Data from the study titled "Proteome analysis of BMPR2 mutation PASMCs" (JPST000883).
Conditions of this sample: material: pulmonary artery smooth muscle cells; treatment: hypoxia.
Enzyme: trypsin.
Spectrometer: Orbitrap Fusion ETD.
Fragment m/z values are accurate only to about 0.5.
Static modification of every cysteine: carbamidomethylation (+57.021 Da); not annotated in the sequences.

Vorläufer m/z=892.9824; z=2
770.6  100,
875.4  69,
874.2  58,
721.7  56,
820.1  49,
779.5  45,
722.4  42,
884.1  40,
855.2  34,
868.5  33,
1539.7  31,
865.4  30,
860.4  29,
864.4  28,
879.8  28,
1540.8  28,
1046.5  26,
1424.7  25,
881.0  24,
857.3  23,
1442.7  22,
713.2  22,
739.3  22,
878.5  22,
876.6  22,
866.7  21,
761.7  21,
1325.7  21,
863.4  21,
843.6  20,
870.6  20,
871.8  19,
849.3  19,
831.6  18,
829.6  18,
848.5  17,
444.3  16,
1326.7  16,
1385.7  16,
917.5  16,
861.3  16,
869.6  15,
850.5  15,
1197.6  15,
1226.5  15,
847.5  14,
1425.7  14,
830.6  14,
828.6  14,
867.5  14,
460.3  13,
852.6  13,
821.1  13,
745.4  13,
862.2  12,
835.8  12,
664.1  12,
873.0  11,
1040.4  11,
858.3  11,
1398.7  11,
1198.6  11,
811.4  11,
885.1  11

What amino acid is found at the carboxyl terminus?
That is lysine (K).

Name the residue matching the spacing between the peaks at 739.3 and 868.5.
A gap of 129.2 fits glutamate (E), residue mass 129.0.

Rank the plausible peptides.
- VKDGPGGKEATWVVDVK | 99%

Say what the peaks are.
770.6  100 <b15++ or y15-H2O++>,
875.4  69 <?>,
874.2  58 <?>,
721.7  56 <y14++>,
820.1  49 <b16++>,
779.5  45 <y15++>,
722.4  42 <?>,
884.1  40 <p-H2O++>,
855.2  34 <?>,
868.5  33 <b9>,
1539.7  31 <b15>,
865.4  30 <?>,
860.4  29 <?>,
864.4  28 <?>,
879.8  28 <?>,
1540.8  28 <b15 isotope>,
1046.5  26 <y9>,
1424.7  25 <b14>,
881.0  24 <?>,
857.3  23 <?>,
1442.7  22 <y14>,
713.2  22 <?>,
739.3  22 <b8>,
878.5  22 <?>,
876.6  22 <?>,
866.7  21 <?>,
761.7  21 <?>,
1325.7  21 <b13>,
863.4  21 <?>,
843.6  20 <y16++>,
870.6  20 <?>,
871.8  19 <?>,
849.3  19 <?>,
831.6  18 <?>,
829.6  18 <?>,
848.5  17 <?>,
444.3  16 <?>,
1326.7  16 <b13 isotope>,
1385.7  16 <y13>,
917.5  16 <y8>,
861.3  16 <?>,
869.6  15 <b9 isotope>,
850.5  15 <?>,
1197.6  15 <?>,
1226.5  15 <b12>,
847.5  14 <?>,
1425.7  14 <?>,
830.6  14 <?>,
828.6  14 <?>,
867.5  14 <?>,
460.3  13 <y4>,
852.6  13 <?>,
821.1  13 <?>,
745.4  13 <y6>,
862.2  12 <?>,
835.8  12 <?>,
664.1  12 <?>,
873.0  11 <?>,
1040.4  11 <b11>,
858.3  11 <?>,
1398.7  11 <?>,
1198.6  11 <?>,
811.4  11 <?>,
885.1  11 <?>